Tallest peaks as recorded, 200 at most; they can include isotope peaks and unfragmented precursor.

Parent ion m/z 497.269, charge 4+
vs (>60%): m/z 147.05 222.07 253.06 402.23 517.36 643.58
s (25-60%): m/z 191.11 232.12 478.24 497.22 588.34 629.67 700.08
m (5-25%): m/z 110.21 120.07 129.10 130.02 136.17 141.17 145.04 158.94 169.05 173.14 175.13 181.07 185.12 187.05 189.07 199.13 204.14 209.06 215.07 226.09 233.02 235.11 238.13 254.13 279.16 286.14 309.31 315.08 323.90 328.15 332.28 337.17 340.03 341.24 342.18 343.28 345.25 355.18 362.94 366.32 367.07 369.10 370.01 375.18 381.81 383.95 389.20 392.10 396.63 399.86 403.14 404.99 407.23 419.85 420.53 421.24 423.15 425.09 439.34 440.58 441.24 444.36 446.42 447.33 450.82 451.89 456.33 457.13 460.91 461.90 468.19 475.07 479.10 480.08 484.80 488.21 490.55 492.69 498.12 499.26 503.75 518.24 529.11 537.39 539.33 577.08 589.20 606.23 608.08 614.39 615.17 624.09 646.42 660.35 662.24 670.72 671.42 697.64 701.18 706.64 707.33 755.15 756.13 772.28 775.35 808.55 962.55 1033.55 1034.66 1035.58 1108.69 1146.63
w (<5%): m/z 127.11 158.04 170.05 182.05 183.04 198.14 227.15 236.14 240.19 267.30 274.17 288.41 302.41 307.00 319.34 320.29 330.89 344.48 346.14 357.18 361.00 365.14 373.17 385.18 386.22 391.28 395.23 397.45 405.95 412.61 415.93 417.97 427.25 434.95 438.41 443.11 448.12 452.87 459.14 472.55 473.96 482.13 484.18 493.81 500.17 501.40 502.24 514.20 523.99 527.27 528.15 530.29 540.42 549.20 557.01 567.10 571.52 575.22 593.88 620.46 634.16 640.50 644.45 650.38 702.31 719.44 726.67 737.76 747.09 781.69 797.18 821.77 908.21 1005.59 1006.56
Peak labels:
- y1, 175.13
- y2, 232.12
- y3, 345.25
- y4, 402.23
- y5, 517.36
- y6, 588.34
- y12++, 614.39
- y14++, 706.64
- y15++, 755.15
- b2, 253.06
- b4, 407.23
- b5, 478.24
- b6, 575.22
- b7++, 323.90
- b12++, 608.08
- b13++, 643.58
- b14++, 700.08
- y4 isotope, 403.14
- y5 isotope, 518.24
- y6 isotope, 589.20
Peptide call: HDPGAPALDRLAALADGIGR (secure, 99%)
Matched intensity: 30%
Measured neutral mass: 1985.047 Da

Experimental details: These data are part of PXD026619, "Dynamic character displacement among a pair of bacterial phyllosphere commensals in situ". The study's record names Rhizobium sp. Leaf68 and Sphingomonas sp. Leaf257. Digestion of the proteins employed trypsin. Note that the data were acquired on Orbitrap Fusion with HCD fragmentation. Fragment tolerance: 0.5 m/z.